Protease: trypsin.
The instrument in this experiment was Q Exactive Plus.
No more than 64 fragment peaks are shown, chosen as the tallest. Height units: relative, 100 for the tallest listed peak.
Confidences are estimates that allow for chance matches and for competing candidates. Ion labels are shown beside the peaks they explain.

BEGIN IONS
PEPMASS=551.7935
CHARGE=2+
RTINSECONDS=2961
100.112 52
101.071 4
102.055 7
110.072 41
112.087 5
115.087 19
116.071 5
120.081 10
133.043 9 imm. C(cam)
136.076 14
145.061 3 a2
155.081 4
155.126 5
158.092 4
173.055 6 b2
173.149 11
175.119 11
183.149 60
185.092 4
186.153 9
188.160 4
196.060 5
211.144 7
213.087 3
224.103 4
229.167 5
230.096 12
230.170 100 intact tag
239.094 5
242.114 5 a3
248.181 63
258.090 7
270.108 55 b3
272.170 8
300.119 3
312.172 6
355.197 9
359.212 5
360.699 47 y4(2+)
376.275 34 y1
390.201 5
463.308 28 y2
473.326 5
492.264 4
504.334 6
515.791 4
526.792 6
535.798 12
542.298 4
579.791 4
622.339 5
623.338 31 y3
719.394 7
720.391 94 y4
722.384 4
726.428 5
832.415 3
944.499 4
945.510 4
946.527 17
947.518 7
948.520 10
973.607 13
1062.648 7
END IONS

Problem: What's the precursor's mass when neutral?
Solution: 1101.572 Da = 2 × (m/z − 1.00728).

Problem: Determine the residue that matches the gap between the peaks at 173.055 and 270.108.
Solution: The spacing of 97.053 matches proline (P), whose residue mass is 97.053.

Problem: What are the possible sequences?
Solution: GDPIPC[+57.0215]SK[+229.1629] - near certain

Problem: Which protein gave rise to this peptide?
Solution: Complement C1s subcomponent (C1S, A0A8I3PUL5), residues 296 to 303; number of other genes with the same peptide: 1.

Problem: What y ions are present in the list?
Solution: y1, y2, y3 and y4.

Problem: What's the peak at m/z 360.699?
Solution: The annotation at m/z 360.699 is y4(2+), which stands for the last 4 residues (PCSK), charge 2+.

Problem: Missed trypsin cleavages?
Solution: No, none.